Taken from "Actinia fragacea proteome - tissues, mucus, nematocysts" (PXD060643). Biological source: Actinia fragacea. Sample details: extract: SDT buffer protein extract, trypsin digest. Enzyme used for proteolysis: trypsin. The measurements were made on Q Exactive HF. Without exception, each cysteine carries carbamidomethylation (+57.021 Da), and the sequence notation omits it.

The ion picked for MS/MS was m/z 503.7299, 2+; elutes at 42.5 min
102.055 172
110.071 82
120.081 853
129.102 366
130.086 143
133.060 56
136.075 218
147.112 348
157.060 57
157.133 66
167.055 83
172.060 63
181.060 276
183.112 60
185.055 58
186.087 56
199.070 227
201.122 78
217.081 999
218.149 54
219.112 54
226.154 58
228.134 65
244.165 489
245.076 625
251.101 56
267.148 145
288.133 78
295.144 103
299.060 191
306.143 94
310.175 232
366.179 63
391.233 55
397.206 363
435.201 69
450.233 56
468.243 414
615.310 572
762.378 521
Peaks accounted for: 102.055 (E immonium), 120.081 (F immonium), 129.102 (y1-H2O), 130.086 (y1-NH3), 136.075 (Y immonium), 147.112 (y1), 217.081 (a2), 219.112 (internal-FA), 245.076 (b2), 251.101 (internal-SY), 267.148 (internal-FF-CO), 288.133 (internal-FAS-H2O), 295.144 (internal-FF), 306.143 (internal-FAS), 310.175 (y2), 366.179 (internal-FFA), 397.206 (y3), 450.233 (y4-H2O), 468.243 (y4), 615.310 (y5), 762.378 (y6)
First choice: DEFFASYK (confident)
PTMs: none
Molecular formula: C48H63N9O15
Calculated mass: 1005.4444 Da
Error: +0.9 ppm
Matched intensity: 75%
Cleavages seen: 6 of 7
From protein: Reticulocalbin-2-like (LOC116288785, A0A6P8HFX3)
Order taken from the database: D1-E2